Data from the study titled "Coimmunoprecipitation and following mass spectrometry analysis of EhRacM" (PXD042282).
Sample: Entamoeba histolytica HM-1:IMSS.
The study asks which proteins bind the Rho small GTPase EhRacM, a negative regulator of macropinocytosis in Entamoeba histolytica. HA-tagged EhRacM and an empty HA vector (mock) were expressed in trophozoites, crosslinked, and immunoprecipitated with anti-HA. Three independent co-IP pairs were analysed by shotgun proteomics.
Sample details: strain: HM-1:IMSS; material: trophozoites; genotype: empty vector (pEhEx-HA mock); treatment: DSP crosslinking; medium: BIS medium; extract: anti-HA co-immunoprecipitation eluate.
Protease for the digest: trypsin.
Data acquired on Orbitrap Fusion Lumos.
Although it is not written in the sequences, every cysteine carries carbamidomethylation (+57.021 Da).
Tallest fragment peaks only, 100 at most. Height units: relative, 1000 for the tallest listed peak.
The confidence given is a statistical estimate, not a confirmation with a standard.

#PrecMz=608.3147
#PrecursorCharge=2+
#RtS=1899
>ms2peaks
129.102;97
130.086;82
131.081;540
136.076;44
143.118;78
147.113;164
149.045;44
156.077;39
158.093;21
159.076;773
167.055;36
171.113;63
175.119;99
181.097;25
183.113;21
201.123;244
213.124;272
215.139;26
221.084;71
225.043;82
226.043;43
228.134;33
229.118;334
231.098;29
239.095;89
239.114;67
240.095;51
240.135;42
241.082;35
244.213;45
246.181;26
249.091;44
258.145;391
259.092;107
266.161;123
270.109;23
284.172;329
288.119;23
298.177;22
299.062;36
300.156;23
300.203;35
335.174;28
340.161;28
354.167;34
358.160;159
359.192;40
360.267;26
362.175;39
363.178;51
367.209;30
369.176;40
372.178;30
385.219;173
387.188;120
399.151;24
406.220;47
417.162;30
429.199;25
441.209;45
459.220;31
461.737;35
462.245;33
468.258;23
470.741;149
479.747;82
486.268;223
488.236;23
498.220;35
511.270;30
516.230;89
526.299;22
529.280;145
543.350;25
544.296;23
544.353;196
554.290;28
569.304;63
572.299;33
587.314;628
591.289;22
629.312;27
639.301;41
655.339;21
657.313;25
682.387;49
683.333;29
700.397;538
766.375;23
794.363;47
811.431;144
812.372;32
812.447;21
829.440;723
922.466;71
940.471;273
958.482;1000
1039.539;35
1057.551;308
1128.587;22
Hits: {"SAVEEITTTHK": "99%"}
Elemental formula: C51H86N14O20
Calculated mass: 1214.6143 Da
Precursor mass error: +0.5 ppm
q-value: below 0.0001
Order taken from the database: none
Assignments: y1+ +K at 147.113 | y2+ +H at 284.172 | y3+ +T at 385.219 | y4+ +T at 486.268 | y5+ +T at 587.314 | y6+ +I at 700.397 | y7+ +E at 829.440 | y8+ +E at 958.482 | y8++ at 479.747 | y9+ +V at 1057.551 | y9++ at 529.280 | y10+ +A at 1128.587 | b2+ +SA at 159.076 | b3+ +V at 258.145 | b4+ +E at 387.188 | b5+ +E at 516.230 | b6+ +I at 629.312 | y1-H2O+ at 129.102 | y1-NH3+ at 130.086 | y2-H2O+ at 266.161 | y3-H2O+ at 367.209 | y4-H2O+ at 468.258 | y5-H2O+ at 569.304 | y6-H2O+ at 682.387 | y7-H2O+ at 811.431 | y7-H2O++ at 406.220 | y8-H2O+ at 940.471 | y8-H2O++ at 470.741 | y9-H2O+ at 1039.539 | b3-H2O+ at 240.135 | b4-H2O+ at 369.176 | b5-H2O+ at 498.220 | a2+ at 131.081 | a4+ at 359.192 | a5+ at 488.236 | AV-CO internal at 143.118 | AV internal at 171.113 | VE-CO internal at 201.123 | IT internal at 215.139 | VE internal at 229.118 | EE-CO internal at 231.098 | TH internal at 239.114 | EE-H2O internal at 241.082 | EE internal at 259.092 | AVE internal at 300.156 | TTH internal at 340.161 | EEI-H2O internal at 354.167 | VEE internal at 358.160 | EEI internal at 372.178 | AVEE internal at 429.199 | TTTH internal at 441.209